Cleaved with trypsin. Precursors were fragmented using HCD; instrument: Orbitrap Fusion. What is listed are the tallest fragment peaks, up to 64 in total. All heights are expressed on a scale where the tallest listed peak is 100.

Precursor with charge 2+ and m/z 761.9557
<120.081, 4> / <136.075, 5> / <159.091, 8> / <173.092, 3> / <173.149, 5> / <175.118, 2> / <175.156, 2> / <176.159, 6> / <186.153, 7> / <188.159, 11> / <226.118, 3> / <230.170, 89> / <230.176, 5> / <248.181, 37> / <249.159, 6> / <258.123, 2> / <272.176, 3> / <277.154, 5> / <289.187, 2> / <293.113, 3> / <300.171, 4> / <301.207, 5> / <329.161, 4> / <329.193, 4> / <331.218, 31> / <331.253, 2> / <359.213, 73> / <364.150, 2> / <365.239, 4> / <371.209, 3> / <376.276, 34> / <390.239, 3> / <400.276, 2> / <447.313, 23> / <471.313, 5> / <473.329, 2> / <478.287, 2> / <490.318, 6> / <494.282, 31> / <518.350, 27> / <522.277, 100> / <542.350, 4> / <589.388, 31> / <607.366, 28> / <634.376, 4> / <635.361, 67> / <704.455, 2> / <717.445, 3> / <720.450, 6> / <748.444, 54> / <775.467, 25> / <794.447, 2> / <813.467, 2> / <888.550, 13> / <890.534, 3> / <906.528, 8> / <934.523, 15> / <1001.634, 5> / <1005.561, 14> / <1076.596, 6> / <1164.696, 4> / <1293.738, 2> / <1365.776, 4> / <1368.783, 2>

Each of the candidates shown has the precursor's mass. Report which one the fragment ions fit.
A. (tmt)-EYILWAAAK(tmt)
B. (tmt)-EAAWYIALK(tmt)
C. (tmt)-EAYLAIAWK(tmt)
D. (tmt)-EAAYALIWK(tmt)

A, (tmt)-EYILWAAAK(tmt).

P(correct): 99%
Peak annotations: y1 376.276; y2 447.313; y3 518.350; y4 589.388; y5 775.467; y6 888.550; y7 1001.634; y8 1164.696; b1 359.213; b2 522.277; b3 635.361; b4 748.444; b5 934.523; b6 1005.561; b7 1076.596; a1 331.218; a2 494.282; a3 607.366; a4 720.450; a5 906.528; int YI-CO 249.159; int WA 258.123; int LW-CO 272.176; int YI 277.154; int LW 300.171; int WAA 329.161; int LWA 371.209; int YIL 390.239; immonium Y 136.075; immonium W 159.091; whole tag 230.170